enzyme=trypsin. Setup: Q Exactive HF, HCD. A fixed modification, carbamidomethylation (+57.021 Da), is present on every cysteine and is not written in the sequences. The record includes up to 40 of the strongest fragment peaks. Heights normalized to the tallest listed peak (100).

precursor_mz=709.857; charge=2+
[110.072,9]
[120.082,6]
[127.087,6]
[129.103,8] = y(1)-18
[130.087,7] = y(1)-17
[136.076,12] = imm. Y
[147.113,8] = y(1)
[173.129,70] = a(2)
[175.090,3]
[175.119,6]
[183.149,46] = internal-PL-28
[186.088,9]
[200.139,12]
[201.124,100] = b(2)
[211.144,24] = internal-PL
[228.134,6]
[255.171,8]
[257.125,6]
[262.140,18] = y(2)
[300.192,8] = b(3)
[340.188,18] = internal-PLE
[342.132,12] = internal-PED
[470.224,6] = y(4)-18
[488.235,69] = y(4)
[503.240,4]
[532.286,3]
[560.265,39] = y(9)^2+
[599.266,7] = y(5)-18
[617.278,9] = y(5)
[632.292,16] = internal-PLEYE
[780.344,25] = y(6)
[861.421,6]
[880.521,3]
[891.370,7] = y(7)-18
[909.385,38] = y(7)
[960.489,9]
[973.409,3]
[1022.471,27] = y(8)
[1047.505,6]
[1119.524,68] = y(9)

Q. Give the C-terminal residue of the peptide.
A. Lysine [K].

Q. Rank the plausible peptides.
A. SLVPLEYEPEDK
Match confidence: 99%
Could also be: none close

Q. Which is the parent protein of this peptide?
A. Mf5 protein (Mf, Q9VFC7), residues 142 to 153; number of other genes with the same peptide: 1.